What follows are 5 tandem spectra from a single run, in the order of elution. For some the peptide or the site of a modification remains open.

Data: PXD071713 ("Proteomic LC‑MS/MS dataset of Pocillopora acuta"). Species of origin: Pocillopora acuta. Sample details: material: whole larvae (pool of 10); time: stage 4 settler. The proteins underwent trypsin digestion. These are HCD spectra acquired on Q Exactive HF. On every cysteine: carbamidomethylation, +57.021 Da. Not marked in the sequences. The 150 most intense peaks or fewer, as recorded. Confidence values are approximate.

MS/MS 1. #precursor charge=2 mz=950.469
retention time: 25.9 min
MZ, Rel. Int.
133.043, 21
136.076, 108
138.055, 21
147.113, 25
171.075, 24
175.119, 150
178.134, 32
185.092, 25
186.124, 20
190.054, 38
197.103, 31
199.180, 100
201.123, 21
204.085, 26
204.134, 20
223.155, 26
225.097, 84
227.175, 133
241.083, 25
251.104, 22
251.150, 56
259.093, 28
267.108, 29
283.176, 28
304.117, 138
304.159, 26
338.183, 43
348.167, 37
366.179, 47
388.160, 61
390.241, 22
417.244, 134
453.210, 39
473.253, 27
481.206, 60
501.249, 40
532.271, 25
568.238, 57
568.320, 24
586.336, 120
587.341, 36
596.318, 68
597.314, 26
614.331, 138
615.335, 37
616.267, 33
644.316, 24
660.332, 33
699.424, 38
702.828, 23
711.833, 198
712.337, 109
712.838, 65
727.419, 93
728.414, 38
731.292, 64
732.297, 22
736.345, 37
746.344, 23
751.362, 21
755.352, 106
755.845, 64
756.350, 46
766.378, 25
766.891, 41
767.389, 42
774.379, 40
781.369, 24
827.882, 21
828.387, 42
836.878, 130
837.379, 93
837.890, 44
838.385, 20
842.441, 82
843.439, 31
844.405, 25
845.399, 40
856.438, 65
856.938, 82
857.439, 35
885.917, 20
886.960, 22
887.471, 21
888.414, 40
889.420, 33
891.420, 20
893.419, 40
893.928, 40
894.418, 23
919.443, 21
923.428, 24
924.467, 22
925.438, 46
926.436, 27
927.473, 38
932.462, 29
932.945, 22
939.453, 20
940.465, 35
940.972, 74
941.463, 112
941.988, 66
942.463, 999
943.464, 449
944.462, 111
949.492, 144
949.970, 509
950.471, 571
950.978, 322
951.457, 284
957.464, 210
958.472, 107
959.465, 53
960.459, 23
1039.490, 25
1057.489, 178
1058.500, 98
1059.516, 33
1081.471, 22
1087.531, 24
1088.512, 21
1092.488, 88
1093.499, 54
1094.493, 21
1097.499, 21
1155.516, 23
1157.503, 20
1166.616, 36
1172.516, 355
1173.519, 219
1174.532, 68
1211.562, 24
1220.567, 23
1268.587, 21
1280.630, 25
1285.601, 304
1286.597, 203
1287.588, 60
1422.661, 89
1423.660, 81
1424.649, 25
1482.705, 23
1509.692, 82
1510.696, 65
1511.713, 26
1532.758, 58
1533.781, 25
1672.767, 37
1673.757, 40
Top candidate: not identified
Precursor neutral mass: 1898.923 Da

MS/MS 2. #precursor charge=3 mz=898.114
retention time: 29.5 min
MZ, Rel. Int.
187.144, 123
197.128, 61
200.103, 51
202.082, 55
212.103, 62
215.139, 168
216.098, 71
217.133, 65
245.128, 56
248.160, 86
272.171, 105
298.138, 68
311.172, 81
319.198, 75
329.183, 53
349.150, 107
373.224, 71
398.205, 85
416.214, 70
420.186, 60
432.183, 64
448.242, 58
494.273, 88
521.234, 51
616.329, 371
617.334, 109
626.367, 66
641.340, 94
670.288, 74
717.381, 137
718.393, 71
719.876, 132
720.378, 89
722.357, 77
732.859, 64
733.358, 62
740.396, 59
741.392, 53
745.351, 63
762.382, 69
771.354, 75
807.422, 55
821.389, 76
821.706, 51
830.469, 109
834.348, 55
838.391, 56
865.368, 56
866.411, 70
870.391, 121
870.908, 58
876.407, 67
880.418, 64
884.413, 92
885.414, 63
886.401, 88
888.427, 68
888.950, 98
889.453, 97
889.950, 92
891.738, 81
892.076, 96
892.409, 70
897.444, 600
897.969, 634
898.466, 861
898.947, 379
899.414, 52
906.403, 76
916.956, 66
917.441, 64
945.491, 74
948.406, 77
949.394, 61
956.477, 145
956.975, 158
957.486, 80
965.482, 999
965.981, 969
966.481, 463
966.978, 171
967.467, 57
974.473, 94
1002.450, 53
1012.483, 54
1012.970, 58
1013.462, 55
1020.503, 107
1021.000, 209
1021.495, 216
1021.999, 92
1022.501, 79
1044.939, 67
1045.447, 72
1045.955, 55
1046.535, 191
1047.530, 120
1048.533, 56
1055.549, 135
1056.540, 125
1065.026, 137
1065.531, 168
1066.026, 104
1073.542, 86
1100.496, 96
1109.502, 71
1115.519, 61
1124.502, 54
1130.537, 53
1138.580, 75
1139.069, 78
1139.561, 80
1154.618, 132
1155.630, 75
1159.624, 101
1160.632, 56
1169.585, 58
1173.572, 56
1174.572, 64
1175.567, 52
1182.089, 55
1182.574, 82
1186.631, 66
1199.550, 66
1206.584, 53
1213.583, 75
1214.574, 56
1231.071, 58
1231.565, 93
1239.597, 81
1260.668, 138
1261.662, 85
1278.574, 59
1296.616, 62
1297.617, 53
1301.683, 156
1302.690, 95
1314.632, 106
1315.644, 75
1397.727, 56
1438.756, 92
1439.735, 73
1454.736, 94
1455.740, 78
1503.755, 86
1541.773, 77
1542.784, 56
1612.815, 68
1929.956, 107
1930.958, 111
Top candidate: unidentified
Precursor neutral mass: 2691.320 Da

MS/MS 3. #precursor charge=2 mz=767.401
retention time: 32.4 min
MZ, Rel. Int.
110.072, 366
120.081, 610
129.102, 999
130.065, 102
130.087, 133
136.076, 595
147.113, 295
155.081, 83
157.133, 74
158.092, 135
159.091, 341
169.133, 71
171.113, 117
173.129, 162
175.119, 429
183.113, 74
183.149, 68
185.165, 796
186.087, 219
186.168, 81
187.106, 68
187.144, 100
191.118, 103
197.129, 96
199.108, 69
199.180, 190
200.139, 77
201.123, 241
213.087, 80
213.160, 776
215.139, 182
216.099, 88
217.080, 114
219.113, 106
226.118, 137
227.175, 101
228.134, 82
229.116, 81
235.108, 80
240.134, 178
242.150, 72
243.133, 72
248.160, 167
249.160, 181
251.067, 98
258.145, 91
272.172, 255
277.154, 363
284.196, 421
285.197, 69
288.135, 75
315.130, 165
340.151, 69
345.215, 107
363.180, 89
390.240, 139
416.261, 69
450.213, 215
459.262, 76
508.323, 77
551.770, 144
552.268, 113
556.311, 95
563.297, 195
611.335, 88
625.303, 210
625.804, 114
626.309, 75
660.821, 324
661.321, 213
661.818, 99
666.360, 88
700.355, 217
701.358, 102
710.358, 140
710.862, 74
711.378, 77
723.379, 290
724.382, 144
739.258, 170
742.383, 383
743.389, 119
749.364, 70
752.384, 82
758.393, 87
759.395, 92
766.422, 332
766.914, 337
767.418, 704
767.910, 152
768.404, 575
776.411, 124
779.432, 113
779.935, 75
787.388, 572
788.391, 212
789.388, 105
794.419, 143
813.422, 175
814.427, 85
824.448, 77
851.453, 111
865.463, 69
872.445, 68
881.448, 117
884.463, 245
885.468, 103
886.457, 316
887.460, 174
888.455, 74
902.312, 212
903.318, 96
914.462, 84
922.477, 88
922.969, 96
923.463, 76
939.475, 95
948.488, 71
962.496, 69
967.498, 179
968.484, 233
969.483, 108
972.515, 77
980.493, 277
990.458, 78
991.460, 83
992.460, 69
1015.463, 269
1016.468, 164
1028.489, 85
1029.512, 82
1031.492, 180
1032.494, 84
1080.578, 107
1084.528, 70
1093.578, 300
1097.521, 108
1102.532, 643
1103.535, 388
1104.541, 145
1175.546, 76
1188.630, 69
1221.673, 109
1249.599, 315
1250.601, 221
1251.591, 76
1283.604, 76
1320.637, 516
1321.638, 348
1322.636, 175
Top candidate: IYLIM(ox)AAPNDIQR
Match confidence: favoured
Precursor neutral mass: 1532.787 Da
Fragment ions:
175.12: y1
416.26: y3
742.38: y6
813.42: y7
884.46: y8
1031.49: y9
277.15: b2
390.24: b3
158.09: y1-NH3
363.18: y6-NH3++
967.50: y9-CH4SO
1080.58: y10-CH4SO
249.16: a2
136.08: imm. Y
743.39: y6 iso1
814.43: y7 iso1
885.47: y8 iso1
1032.49: y9 iso1

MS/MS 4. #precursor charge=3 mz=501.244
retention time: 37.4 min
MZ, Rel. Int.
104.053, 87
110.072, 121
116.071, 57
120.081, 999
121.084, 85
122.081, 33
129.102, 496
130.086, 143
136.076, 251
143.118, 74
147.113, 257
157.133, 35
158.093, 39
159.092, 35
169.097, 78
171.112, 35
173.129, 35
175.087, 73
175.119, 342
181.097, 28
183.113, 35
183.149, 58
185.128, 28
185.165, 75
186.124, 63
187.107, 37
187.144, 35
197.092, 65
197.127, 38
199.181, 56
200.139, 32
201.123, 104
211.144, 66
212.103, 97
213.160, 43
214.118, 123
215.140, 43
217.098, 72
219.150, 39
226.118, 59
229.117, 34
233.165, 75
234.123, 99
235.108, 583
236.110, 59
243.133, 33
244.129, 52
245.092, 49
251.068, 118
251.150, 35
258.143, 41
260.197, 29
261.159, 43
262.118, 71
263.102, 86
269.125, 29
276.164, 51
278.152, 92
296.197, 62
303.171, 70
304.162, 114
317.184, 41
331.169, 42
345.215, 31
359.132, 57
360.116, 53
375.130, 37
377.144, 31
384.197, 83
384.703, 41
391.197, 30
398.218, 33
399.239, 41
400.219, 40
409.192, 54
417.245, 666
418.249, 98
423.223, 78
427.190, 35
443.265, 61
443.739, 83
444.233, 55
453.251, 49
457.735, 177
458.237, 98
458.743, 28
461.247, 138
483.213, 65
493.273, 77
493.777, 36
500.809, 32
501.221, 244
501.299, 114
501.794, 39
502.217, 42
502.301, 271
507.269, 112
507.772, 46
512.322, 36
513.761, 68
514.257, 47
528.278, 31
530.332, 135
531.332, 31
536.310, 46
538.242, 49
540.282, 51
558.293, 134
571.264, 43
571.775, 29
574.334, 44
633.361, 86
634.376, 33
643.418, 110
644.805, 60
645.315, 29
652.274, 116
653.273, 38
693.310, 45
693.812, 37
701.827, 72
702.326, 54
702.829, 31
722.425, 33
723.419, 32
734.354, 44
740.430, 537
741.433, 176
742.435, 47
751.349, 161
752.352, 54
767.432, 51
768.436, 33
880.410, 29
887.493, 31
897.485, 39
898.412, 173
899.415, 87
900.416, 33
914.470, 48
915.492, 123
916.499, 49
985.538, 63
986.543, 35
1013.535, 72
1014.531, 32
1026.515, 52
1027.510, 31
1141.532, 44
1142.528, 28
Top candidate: unknown
Precursor neutral mass: 1500.710 Da

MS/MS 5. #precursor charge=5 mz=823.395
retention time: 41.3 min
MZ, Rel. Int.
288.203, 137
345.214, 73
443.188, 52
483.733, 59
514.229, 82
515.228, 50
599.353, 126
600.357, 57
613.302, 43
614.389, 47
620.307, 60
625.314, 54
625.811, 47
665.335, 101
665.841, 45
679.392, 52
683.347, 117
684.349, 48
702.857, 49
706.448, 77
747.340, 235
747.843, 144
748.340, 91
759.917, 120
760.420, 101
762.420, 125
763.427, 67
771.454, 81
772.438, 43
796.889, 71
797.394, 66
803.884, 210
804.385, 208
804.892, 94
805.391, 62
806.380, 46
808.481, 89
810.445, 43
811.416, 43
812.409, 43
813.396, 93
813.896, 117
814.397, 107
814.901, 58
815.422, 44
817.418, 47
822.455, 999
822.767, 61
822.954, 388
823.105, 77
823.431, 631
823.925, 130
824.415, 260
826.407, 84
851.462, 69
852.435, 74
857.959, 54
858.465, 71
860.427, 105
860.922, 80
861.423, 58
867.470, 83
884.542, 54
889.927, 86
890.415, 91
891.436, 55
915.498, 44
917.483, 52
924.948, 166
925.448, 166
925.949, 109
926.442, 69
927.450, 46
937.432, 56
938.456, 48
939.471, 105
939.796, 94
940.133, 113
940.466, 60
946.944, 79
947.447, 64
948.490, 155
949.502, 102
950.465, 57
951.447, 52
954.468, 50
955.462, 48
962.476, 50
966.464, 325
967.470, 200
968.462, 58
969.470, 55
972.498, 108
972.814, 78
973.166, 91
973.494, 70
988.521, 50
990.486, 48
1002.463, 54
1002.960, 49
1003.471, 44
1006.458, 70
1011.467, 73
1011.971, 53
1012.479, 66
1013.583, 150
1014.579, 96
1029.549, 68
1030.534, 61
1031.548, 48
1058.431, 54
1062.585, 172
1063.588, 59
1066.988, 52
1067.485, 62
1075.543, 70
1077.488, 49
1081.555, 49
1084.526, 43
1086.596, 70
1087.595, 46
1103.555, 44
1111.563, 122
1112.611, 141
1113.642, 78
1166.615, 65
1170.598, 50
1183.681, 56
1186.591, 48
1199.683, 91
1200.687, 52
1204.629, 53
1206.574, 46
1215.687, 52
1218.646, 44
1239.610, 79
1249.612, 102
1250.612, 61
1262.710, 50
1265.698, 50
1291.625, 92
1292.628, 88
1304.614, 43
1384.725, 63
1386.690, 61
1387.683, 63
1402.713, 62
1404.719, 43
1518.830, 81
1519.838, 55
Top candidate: HQAFEAEISAHSNAIVELQENGEGM(ox)ISESHYASELIR
Match confidence: favoured
Precursor neutral mass: 4111.939 Da
Fragment ions:
288.20: y2
851.46: y7
988.52: y8
1075.54: y9
1291.63: y11
1404.72: y12
702.86: y12++
747.34: b14++
803.88: b15++
599.35: y5-H2O
1186.59: y10-H2O
1386.69: y12-H2O
1387.68: y12-NH3
600.36: y5-H2O iso1
747.84: b14++ iso1
748.34: b14++ iso2
804.39: b15++ iso1
804.89: b15++ iso2
805.39: b15++ iso3
1292.63: y11 iso1